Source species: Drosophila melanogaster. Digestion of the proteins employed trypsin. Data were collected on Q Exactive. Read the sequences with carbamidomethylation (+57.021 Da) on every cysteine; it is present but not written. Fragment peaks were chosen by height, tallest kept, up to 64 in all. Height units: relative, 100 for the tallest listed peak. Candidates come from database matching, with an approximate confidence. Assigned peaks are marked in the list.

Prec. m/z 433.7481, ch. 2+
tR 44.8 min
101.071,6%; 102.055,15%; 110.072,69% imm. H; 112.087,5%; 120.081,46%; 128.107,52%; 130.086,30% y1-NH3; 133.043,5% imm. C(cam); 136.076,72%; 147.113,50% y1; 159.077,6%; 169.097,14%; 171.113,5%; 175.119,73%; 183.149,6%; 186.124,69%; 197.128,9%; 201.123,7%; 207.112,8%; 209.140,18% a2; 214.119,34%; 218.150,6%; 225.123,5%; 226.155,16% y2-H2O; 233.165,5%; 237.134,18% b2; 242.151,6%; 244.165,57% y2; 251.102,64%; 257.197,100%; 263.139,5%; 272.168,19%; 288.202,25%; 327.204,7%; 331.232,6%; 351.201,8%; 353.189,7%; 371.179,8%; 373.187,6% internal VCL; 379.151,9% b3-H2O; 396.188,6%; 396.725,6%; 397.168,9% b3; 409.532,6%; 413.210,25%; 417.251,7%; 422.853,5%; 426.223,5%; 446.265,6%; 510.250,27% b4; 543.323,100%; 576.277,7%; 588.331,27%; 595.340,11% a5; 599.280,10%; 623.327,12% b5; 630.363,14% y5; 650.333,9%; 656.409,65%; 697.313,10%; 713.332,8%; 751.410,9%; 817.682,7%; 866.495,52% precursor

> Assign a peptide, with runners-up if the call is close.
HVCLLPK - 95%

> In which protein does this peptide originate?
Papilin (Ppn, Q868Z9), residues 1669 to 1675.

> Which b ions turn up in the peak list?
b2, b3, b4 and b5.